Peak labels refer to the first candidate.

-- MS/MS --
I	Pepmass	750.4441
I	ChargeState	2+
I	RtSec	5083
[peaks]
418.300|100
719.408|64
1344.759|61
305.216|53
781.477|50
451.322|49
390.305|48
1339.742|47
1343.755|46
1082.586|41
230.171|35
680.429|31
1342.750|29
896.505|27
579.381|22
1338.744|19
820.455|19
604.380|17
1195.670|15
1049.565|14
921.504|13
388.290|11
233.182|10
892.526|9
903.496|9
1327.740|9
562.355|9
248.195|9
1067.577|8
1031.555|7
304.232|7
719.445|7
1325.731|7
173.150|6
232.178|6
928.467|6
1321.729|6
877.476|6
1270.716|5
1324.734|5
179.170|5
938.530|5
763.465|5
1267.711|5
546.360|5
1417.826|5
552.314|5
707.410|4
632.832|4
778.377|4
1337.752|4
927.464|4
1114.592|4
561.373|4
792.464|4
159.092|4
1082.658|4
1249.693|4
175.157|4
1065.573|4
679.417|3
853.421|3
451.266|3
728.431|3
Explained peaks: 451.322 [y1], 579.381 [y2], 680.429 [y3], 781.477 [y4], 896.505 [y5], 1082.586 [y6], 418.300 [b1], 604.380 [b2], 719.408 [b3], 820.455 [b4], 921.504 [b5], 1049.565 [b6], 561.373 [y2-H2O], 562.355 [y2-NH3], 763.465 [y4-H2O], 903.496 [b5-H2O], 1031.555 [b6-H2O], 390.305 [a1], 792.464 [a4], 159.092 [imm(W)], 305.216 [cleaved tag]
Best candidate: (+304.21)-IWDTTQK(+304.21) - secure, 99%
Mods: a TMTpro tag on the N-terminus and a TMTpro tag on K7; Precursor error: +6.4 ppm; Bond coverage: 6 of 6; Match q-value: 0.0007; Taxon: Mus musculus; Measured neutral mass: 1498.874 Da

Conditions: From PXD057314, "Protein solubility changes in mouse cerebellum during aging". Material from Mus musculus was analysed. Sample details: run type: fraction series; material: cerebellum; fraction: 20. Enzyme used for proteolysis: trypsin. Instrument and fragmentation method: Orbitrap Exploris 480, HCD.